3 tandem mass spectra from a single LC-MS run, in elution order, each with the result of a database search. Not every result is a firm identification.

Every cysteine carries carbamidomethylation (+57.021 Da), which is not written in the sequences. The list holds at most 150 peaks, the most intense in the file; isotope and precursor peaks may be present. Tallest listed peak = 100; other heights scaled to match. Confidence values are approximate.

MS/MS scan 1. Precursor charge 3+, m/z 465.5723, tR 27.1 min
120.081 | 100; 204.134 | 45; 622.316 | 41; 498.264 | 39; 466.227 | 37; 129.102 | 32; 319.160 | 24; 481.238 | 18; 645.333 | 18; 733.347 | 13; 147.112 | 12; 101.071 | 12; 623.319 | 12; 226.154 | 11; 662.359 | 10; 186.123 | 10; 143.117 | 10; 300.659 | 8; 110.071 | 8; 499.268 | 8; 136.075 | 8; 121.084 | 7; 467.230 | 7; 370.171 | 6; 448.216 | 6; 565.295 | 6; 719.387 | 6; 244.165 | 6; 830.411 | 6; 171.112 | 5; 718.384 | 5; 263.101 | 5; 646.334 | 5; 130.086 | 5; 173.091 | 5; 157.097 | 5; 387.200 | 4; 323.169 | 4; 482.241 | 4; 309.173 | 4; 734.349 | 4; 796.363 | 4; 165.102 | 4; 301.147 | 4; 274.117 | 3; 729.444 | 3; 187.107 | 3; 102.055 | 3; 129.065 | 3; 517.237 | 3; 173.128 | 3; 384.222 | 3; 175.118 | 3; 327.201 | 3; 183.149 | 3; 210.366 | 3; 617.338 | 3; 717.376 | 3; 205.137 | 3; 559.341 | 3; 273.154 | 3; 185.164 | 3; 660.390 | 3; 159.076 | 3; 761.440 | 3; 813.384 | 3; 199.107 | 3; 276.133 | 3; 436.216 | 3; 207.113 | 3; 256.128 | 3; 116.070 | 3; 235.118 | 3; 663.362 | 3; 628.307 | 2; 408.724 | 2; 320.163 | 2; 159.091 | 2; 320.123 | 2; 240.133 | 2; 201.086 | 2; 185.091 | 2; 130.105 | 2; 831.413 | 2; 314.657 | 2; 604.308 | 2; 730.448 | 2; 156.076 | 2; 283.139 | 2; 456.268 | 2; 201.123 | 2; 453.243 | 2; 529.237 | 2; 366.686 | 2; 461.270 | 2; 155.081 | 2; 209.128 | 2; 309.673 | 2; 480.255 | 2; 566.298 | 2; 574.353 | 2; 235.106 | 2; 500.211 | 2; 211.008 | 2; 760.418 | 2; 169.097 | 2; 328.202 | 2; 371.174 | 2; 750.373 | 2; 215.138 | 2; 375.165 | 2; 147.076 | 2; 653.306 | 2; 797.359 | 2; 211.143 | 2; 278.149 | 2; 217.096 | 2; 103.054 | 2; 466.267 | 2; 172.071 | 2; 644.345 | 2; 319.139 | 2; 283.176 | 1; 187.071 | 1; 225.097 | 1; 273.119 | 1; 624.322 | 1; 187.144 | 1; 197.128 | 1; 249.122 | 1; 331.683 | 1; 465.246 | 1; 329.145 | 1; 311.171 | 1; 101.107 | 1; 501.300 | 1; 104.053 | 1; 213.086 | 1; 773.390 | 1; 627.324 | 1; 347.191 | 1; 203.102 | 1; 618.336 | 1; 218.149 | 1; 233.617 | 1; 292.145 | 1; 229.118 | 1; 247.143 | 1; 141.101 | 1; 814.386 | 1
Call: K[+14.0157]PSGNFQGVFDGK
Chance of being right: 0.70
Runners-up: anything else 0.30
Fragment ions:
  101.071 Q immonium
  101.107 K immonium
  120.081 F immonium
  121.084 F immonium iso1
  129.102 y1-H2O
  130.086 y1-NH3
  130.105 y1-H2O iso1
  147.112 y1
  157.097 internal-GV
  172.071 internal-GN
  185.091 internal-PS
  186.123 y2-H2O
  187.107 y2-NH3
  204.134 y2
  205.137 y2 iso1
  233.617 y4++
  235.106 internal-FD-CO
  247.143 internal-VF
  263.101 internal-FD
  276.133 internal-FQ
  301.147 y3-H2O
  314.657 b6-NH3++
  319.139 internal-GNF
  319.160 y3
  320.123 internal-FDG
  320.163 y3 iso1
  323.169 b6++
  327.201 b3
  366.686 y7-H2O++
  384.222 b4
  387.200 b7++
  448.216 y4-H2O
  480.255 b5-H2O
  481.238 b5-NH3
  482.241 b5-NH3 iso1
  498.264 b5
  499.268 b5 iso1
  565.295 y5
  566.298 y5 iso1
  604.308 y6-H2O
  617.338 a6
  618.336 a6 iso1
  622.316 y6
  623.319 y6 iso1
  624.322 y6 iso2
  627.324 b6-H2O
  628.307 b6-NH3
  645.333 b6
  646.334 b6 iso1
  733.347 y7-NH3
  734.349 y7-NH3 iso1
  750.373 y7
  773.390 b7
  813.384 b8-NH3
  814.386 b8-NH3 iso1
  830.411 b8
  831.413 b8 iso1

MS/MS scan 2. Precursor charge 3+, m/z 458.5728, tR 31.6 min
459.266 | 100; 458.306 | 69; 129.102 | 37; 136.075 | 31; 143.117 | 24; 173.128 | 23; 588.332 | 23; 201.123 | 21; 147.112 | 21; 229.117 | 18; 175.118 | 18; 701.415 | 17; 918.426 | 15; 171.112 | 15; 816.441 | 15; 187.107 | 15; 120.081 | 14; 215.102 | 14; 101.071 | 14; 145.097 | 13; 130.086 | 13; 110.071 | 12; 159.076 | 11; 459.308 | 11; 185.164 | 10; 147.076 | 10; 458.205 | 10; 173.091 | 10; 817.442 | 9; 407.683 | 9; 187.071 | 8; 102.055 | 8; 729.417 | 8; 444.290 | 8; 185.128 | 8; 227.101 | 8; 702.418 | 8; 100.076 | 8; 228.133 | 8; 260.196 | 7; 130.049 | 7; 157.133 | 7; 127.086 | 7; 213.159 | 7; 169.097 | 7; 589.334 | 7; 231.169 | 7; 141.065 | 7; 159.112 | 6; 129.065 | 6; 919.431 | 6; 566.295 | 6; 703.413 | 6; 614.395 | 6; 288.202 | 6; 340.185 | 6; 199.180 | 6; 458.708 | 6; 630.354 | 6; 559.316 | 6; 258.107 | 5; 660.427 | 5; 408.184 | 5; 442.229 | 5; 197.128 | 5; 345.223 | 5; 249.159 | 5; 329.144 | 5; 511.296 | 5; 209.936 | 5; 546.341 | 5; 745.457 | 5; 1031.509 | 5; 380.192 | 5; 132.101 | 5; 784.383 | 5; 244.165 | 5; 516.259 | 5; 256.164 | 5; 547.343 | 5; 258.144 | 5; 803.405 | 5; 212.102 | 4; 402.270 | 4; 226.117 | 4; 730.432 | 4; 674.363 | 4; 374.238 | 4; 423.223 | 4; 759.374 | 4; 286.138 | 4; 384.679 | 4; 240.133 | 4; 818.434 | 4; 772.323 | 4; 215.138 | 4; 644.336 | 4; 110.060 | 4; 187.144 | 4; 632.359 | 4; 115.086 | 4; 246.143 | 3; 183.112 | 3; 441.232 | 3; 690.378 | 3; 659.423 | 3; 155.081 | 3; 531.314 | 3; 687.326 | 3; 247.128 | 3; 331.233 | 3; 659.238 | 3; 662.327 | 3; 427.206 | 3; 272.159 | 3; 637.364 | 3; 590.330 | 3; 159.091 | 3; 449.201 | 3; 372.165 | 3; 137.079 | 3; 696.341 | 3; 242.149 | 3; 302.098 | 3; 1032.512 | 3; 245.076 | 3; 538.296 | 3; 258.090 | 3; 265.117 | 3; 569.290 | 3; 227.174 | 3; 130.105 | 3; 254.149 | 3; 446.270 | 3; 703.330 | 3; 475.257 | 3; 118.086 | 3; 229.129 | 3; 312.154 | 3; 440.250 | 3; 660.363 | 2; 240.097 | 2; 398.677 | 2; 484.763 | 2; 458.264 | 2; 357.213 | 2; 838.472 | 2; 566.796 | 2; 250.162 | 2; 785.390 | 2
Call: ATGLIDEYHNIK
Chance of being right: 0.99
Mods: none; Backbone bonds with an ion: 9 of 11
Fragment ions:
  102.055 E immonium
  110.071 H immonium
  129.102 y1-H2O
  130.086 y1-NH3
  130.105 y1-H2O iso1
  136.075 Y immonium
  137.079 Y immonium iso1
  145.097 a2
  147.112 y1
  155.081 b2-H2O
  173.091 b2
  212.102 b3-H2O
  260.196 y2
  357.213 y3-NH3
  374.238 y3
  511.296 y4
  516.259 y8++
  674.363 y5
  803.405 y6
  918.426 y7
  919.431 y7 iso1
  1031.509 y8
  1032.512 y8 iso1

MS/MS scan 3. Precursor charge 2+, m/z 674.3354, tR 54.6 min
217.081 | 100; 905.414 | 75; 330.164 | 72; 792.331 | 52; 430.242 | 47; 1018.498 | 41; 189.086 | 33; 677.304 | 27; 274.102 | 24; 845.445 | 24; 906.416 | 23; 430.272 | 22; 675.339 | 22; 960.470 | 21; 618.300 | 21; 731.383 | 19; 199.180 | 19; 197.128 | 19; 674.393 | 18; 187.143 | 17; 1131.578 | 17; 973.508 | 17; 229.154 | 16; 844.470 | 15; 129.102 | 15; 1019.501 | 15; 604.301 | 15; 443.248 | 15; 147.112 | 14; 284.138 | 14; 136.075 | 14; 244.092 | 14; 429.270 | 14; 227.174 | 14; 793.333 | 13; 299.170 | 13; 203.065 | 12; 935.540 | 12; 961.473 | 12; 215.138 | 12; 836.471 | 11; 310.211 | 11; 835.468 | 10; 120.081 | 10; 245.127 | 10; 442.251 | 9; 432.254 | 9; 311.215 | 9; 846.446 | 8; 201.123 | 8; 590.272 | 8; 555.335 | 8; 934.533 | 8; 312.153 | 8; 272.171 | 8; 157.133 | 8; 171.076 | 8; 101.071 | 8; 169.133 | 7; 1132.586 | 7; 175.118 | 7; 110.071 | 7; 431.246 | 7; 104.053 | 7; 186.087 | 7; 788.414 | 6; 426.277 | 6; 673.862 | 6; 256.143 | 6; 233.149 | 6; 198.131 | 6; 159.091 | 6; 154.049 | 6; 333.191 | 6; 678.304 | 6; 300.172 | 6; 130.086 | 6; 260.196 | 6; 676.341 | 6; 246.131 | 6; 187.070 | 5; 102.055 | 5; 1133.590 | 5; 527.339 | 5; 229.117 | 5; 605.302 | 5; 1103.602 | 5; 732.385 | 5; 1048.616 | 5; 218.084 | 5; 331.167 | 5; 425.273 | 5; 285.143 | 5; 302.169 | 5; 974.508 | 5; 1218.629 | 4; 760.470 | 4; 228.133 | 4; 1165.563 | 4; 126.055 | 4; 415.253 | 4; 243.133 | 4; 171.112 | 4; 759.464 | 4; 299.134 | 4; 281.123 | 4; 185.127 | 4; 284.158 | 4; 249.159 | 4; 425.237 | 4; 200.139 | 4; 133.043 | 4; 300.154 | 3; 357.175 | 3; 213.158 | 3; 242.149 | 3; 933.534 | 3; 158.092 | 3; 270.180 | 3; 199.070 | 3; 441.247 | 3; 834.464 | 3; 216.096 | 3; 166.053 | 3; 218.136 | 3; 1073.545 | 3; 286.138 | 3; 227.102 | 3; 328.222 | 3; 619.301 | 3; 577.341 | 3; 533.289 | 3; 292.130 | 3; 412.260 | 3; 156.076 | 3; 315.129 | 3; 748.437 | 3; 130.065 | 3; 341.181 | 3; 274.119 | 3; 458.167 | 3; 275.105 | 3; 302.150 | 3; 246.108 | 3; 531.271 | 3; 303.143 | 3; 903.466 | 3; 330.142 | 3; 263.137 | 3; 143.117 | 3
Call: SELLIDSCPWK
Chance of being right: 0.99
Mods: only the fixed ones; Backbone bonds with an ion: 9 of 10; Specificity: one end was not made by the enzyme
Fragment ions:
  102.055 E immonium
  129.102 y1-H2O
  130.086 y1-NH3
  133.043 C(cam) immonium
  147.112 y1
  159.091 W immonium
  189.086 a2
  199.070 b2-H2O
  199.180 internal-LL-CO
  201.123 internal-ID-CO
  203.065 internal-DS
  215.138 internal-EL-CO
  217.081 b2
  218.084 b2 iso1
  227.174 internal-LL
  229.117 internal-ID
  243.133 internal-EL
  256.143 internal-PW-CO
  284.138 internal-PW
  285.143 internal-PW iso1
  302.169 a3
  312.153 b3-H2O
  330.164 b3
  331.167 b3 iso1
  333.191 y2
  415.253 a4
  425.237 b4-H2O
  430.242 y3
  431.246 y3 iso1
  443.248 b4
  590.272 y4
  677.304 y5
  678.304 y5 iso1
  792.331 y6
  793.333 y6 iso1
  905.414 y7
  906.416 y7 iso1
  1018.498 y8
  1019.501 y8 iso1
  1131.578 y9
  1132.586 y9 iso1
  1133.590 y9 iso2

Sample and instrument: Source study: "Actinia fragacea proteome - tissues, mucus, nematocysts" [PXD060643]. The sample under study is from Actinia fragacea. The sample: extract: SDT buffer protein extract, trypsin digest. Proteolytic enzyme: trypsin. Measured on Q Exactive HF (HCD).